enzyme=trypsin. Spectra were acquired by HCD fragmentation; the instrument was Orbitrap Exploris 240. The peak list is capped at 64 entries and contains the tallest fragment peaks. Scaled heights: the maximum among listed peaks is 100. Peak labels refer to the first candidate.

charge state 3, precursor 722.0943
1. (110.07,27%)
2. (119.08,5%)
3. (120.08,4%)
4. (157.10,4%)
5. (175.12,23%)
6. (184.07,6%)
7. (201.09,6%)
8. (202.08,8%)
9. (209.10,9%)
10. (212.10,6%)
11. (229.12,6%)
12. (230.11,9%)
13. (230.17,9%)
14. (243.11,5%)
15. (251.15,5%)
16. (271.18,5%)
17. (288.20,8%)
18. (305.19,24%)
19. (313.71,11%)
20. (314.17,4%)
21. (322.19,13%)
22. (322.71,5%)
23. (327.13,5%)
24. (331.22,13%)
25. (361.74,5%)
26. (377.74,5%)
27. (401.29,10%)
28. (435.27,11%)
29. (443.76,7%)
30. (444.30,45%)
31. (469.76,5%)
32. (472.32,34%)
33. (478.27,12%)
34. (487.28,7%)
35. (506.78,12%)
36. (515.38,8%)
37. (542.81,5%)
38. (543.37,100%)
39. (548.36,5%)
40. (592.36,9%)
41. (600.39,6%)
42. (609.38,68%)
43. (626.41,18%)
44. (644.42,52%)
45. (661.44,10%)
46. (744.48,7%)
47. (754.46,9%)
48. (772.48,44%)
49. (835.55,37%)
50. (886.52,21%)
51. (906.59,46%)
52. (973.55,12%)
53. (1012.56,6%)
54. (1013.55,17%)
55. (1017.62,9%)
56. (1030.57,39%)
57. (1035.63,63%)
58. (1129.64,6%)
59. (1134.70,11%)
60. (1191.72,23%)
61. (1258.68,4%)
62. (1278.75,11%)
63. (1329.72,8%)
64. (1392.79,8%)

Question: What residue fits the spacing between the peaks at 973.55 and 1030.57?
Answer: The peaks are 57.02 apart, matching glycine (G) with residue mass 57.02.

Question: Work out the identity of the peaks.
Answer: 110.07 immonium H, 157.10 int GV, 175.12 y1, 184.07 int NS-H2O, 201.09 int EA, 202.08 int NS, 209.10 int HA, 212.10 int TQ-H2O, 229.12 int VE, 230.11 int TQ, 230.17 cleaved tag, 243.11 int QN, 251.15 int IH, 271.18 y2-NH3, 288.20 y2, 305.19 y5^2+, 314.17 int EAL, 322.19 int IHA, 331.22 b1, 361.74 y6^2+, 401.29 y3, 435.27 int ALIH, 444.30 b2, 472.32 y4, 515.38 a3, 543.37 b3, 592.36 y5-NH3, 609.38 y5, 626.41 b4-H2O, 644.42 b4, 744.48 a5, 754.46 b5-H2O, 772.48 b5, 835.55 y7, 886.52 b6, 906.59 y8, 973.55 b7, 1012.56 b8-H2O, 1013.55 b8-NH3, 1017.62 y9-H2O, 1030.57 b8, 1035.63 y9, 1129.64 b9, 1134.70 y10, 1191.72 y11, 1258.68 b10, 1278.75 y12, 1329.72 b11, 1392.79 y13

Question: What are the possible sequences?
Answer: (tmt)-TLVTQNSGVEALIHAILR (confidence 99%)

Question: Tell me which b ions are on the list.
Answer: b1, b2, b3, b4, b5, b6, b7, b8, b9, b10 and b11.

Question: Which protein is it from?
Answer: Junction plakoglobin (Jup, Q02257), residues 427 to 444.

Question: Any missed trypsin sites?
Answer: None.